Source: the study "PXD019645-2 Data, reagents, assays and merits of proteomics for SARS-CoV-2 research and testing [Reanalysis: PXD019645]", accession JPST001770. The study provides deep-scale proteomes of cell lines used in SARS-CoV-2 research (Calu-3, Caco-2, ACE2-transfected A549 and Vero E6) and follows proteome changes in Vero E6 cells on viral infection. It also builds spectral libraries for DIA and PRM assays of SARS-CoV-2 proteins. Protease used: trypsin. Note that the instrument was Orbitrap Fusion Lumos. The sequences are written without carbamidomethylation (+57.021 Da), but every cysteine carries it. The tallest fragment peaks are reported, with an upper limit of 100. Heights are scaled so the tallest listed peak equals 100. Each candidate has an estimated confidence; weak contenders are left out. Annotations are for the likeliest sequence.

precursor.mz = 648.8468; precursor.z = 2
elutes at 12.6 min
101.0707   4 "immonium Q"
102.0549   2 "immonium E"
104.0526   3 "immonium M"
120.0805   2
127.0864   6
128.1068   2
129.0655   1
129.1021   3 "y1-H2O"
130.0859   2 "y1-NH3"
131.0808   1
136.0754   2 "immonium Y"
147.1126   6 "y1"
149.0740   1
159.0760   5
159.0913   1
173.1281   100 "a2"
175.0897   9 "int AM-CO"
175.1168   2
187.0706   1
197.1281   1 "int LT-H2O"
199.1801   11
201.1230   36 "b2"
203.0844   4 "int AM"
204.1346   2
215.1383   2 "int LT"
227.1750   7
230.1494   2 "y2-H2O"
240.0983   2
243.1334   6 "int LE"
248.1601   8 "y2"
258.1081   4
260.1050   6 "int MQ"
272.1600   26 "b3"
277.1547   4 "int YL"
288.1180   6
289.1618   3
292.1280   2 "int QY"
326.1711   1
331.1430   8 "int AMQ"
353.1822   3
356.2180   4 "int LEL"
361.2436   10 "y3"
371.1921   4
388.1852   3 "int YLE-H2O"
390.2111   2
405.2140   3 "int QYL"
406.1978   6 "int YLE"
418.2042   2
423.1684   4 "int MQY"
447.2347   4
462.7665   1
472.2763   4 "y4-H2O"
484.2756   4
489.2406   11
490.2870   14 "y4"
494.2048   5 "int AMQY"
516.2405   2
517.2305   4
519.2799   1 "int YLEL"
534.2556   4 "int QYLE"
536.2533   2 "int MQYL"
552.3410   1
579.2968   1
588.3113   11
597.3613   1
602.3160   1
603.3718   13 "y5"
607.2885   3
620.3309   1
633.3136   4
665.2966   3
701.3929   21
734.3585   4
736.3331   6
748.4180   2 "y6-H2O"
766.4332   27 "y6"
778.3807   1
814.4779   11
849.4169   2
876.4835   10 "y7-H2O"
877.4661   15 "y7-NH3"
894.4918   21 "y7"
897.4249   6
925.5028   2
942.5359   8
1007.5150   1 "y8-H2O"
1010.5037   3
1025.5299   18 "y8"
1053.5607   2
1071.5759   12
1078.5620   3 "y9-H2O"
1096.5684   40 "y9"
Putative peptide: SIAMQYLELTK - very strong, 99%
Monoisotopic mass: 1295.6795 Da; Matched intensity: 69%; Backbone bonds with an ion: 9 of 10; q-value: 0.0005; Precursor neutral mass: 1295.679 Da; Residues the ladder does not order: S1-I2
Further peaks fit a co-eluting peptide: TGELYTWGWGK [z=2] - 159.0760 -> b2 | 204.1346 -> y2 | 288.1180 -> b3 | 390.2111 -> y3 | 447.2347 -> y4 | 633.3136 -> y5 | 734.3585 -> y6 | 897.4249 -> y7 | 1010.5037 -> y8